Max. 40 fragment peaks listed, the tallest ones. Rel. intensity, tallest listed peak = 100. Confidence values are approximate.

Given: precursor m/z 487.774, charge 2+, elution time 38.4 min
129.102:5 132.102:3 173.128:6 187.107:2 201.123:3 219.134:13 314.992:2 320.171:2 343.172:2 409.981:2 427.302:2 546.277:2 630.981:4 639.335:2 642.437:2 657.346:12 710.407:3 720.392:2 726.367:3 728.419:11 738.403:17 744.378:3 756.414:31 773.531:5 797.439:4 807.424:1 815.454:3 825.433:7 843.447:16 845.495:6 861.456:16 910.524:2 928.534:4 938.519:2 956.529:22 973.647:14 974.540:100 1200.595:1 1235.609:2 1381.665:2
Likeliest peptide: EGRWKVSL
Confidence: 99%
Mods: none | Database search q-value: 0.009 | Organism: Homo sapiens | Observed mass: 973.533 Da
What each peak is:
132.102 → y1+
201.123 → y2-H2O+
219.134 → y2+
320.171 → b5-H2O++
343.172 → b3+
639.335 → b5-H2O+
657.346 → b5+
728.419 → a6+
738.403 → b6-H2O+
756.414 → b6+
815.454 → a7+
825.433 → b7-H2O+
843.447 → b7+
845.495 → y7+
974.540 → precursor+

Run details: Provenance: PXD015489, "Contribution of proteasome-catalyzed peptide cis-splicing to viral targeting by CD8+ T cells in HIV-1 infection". Species: Homo sapiens. Sample details: strain: C8166; material: T cell line cells; treatment: uninfected; extract: HLA class I-bound peptides (W6/32 immunoprecipitation). Proteolytic digestion was not part of the sample preparation. The instrument was Orbitrap Fusion Lumos.